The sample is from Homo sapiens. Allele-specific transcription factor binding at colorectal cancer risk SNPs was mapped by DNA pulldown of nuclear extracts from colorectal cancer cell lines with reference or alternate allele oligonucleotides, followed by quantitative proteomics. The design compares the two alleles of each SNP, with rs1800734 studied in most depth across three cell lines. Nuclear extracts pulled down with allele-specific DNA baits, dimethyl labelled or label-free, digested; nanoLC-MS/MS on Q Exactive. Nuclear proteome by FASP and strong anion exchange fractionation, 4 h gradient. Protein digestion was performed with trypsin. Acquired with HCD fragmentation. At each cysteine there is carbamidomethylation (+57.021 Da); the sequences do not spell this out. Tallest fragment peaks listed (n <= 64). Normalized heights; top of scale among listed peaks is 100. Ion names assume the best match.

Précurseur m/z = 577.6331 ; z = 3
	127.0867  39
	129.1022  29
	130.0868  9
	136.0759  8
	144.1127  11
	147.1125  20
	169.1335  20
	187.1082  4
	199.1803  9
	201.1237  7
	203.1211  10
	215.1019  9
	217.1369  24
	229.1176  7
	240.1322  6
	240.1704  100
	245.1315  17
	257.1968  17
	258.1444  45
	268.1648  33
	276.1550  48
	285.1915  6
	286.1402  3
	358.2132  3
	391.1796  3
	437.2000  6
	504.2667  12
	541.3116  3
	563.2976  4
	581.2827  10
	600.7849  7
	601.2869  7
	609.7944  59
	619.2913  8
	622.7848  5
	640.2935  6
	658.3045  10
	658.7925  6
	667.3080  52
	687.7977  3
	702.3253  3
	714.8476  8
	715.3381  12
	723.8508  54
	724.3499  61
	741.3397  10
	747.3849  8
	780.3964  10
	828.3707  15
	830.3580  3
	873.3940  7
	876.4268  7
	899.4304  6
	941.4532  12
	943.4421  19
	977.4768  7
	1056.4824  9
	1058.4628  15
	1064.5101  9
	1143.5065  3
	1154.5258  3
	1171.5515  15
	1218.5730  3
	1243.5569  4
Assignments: 724.3499 -> y13²⁺ 13C, 609.7944 -> y11²⁺, 723.8508 -> y13²⁺, 667.3080 -> y12²⁺, 276.1550 -> y2, 258.1444 -> y2-H2O, 268.1648 -> b2-NH3, 129.1022 -> y1-H2O, 147.1125 -> y1, 257.1968 -> a2, 715.3381 -> y13-NH3²⁺, 504.2667 -> y4, 144.1127 -> a1, 780.3964 -> y14²⁺, 581.2827 -> y10²⁺, 658.3045 -> y12-H2O²⁺, 130.0868 -> y1-NH3, 1064.5101 -> y9, 714.8476 -> y13-H2O²⁺, 747.3849 -> y6, 619.2913 -> y5, 876.4268 -> y7, 977.4768 -> y8, 601.2869 -> y5-H2O, 229.1176 -> LD internal, 600.7849 -> y11-H2O²⁺, 201.1237 -> LD-CO internal, 285.1915 -> b2, 658.7925 -> y12-NH3²⁺, 1218.5730 -> y11, 391.1796 -> y3, 286.1402 -> LDG internal
Candidates, best first:
1) [Carbamyl]-KLLDGPSTEKDLDEK	95%
Modified residues: carbamylation on the N-terminus
Monoisotopic mass: 1729.8734 Da
Intensity explained: 60%
Source protein: Transcription elongation factor A protein 1 (TCEA1, P23193)
Neutral mass: 1729.877 Da
Residues the ladder does not order: none